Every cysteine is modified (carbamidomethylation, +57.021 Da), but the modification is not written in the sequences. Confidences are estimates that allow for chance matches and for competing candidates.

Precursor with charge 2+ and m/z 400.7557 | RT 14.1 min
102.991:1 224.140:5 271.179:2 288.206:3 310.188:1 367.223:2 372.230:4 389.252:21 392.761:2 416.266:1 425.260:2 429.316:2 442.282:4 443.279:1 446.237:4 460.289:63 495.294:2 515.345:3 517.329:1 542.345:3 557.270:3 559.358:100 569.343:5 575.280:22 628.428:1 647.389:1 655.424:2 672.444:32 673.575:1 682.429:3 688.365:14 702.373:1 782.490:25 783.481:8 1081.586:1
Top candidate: QLVATIR [almost certain, 99%]
Error: +6.6 ppm | Share of listed intensity explained: 67% | Cleavages seen: 5 of 6 | Precursor neutral mass: 799.497 Da | Residues whose order the peaks leave open: I6-R7
Fragment ions:
b2-H2O+ 224.140
y2-NH3+ 271.179
y2+ 288.206
y3+ 389.252
y4-H2O+ 442.282
y4+ 460.289
b5-H2O+ 495.294
y5+ 559.358
y6+ 672.444

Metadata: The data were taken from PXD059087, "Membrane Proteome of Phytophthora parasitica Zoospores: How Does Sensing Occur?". Organism(s): Phytophthora nicotianae. Sample details: material: zoospore flagella membrane fraction; time: zoospore stage; medium: V8 liquid medium, then 2% water agar for 7 days, zoospores released in water; extract: membrane-enriched (Mem-PER), SDS-PAGE gel band in-gel tryptic digest. The enzyme used for digestion was trypsin. Tandem mass spectra were obtained on timsTOF Pro.